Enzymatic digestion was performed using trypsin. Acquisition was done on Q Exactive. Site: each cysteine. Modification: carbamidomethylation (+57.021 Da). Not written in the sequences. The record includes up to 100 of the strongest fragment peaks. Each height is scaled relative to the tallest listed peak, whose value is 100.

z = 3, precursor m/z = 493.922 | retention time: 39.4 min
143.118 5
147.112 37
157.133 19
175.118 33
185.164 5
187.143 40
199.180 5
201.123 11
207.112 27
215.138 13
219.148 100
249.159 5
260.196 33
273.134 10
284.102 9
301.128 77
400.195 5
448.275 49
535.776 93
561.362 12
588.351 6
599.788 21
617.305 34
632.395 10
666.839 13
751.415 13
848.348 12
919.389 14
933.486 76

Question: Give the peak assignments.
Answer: 147.112 y(1)+ +K, 260.196 y(2)+ +L, 448.275 y(4)+ +ST, 561.362 y(5)+ +L, 632.395 y(6)+ +A, 933.486 y(9)+ +GED, 535.776 y(10)++ +H, 617.305 y(11)++ +Y, 666.839 y(12)++ +V, 848.348 b(7)+, 919.389 b(8)+ +A, 219.148 a(2)+, 187.143 int(TL-CO), 201.123 int(LS), 215.138 int(TL), 273.134 int(YH-CO), 301.128 int(YH), 400.195 int(VYH)

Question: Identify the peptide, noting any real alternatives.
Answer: FVYHGEDALSTLK
Match probability: 99%

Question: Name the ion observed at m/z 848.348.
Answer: The peak at m/z 848.348 is the ion b(7)+, which here means the first 7 residues (FVYHGED), charge 1+.

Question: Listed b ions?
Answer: b7 and b8.

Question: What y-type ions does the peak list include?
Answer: y1, y2, y4, y5, y6, y9, y10, y11 and y12.

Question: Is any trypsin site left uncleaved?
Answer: Missed cleavages: none.